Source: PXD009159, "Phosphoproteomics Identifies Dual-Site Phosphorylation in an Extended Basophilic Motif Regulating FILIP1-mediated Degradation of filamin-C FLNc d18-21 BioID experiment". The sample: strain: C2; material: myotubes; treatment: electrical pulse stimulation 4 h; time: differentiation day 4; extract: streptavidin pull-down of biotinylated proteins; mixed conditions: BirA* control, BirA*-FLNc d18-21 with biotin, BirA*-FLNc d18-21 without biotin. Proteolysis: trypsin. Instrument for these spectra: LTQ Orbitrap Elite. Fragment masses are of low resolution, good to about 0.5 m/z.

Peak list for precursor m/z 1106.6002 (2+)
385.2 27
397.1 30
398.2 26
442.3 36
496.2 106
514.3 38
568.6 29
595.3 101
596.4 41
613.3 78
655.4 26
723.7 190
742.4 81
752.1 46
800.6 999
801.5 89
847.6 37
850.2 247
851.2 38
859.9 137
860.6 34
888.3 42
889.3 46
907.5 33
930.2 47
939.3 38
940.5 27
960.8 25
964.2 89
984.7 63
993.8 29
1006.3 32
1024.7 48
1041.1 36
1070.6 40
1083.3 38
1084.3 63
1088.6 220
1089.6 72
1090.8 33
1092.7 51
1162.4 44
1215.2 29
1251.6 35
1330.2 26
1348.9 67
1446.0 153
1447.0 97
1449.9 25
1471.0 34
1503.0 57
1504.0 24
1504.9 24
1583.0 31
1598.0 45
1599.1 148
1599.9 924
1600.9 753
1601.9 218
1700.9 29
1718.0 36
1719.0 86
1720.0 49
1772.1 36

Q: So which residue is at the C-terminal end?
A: It is lysine (K).

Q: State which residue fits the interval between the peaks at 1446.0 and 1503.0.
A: The gap is 57.0, which matches glycine (G), residue mass 57.0.

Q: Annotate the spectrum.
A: 442.3 y4, 496.2 b5-H2O, 514.3 b5, 595.3 b6-H2O, 596.4 b6-H2O M+1, 655.4 y6, 723.7 y14++, 742.4 y7, 752.1 y15++, 800.6 y16++, 850.2 y17++, 964.2 y19++, 984.7 y9, 1348.9 y13, 1446.0 y14, 1447.0 y14 M+1, 1471.0 b15, 1503.0 y15, 1504.0 y15 M+1, 1583.0 y16-NH3, 1599.9 y16, 1600.9 y16 M+1

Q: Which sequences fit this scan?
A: VSVLDVPGPPGPIEISNVSAEK[+8.0142] (99%)

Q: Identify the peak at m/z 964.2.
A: For m/z 964.2, the assignment is y19++: the last 19 residues (LDVPGPPGPIEISNVSAEK), charge 2+.

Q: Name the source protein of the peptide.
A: Titin (Ttn, A2ASS6), residues 22256 to 22277.